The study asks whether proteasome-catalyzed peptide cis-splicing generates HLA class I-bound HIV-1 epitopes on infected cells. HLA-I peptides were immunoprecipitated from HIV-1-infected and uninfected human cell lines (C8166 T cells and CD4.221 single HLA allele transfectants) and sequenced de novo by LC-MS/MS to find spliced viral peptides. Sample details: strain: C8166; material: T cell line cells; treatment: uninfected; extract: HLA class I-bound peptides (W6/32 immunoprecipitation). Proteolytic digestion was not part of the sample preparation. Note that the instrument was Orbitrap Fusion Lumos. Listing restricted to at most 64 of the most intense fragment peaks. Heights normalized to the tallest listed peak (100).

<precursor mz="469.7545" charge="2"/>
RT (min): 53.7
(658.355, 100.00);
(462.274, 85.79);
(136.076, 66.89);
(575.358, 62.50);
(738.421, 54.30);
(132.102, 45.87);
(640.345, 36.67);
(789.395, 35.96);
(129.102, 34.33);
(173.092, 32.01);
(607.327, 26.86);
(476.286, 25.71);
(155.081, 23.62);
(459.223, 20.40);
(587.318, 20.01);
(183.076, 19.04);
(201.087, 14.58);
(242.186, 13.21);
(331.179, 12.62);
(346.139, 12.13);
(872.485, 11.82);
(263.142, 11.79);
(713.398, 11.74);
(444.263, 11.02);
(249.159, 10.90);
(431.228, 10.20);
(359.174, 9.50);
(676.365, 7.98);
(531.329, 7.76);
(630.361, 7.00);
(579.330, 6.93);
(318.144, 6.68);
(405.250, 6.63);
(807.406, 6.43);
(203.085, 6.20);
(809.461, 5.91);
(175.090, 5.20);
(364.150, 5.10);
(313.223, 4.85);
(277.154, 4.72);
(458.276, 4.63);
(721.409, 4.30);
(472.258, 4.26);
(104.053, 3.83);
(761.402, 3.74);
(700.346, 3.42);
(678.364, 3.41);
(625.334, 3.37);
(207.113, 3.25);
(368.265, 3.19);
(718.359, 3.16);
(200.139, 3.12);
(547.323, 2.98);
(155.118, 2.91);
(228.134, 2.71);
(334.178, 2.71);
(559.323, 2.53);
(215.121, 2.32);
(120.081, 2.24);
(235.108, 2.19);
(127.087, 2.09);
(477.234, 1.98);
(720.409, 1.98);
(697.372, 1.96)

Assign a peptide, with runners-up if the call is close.
EAYLKAML (99%)

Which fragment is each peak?
132.10: y1+
263.14: y2+
334.18: y3+
462.27: y4+
575.36: y5+
738.42: y6+
809.46: y7+
201.09: b2+
364.15: b3+
477.23: b4+
676.37: b6+
807.41: b7+
444.26: y4-H2O+
183.08: b2-H2O+
346.14: b3-H2O+
459.22: b4-H2O+
587.32: b5-H2O+
658.36: b6-H2O+
789.40: b7-H2O+
173.09: a2+
175.09: AM-CO internal
200.14: KA internal
203.09: AM internal
207.11: AY-CO internal
235.11: AY internal
242.19: LK internal
249.16: YL-CO internal
277.15: YL internal
313.22: LKA internal
331.18: KAM internal
405.25: YLK internal
476.29: AYLK internal
104.05: immonium M
136.08: immonium Y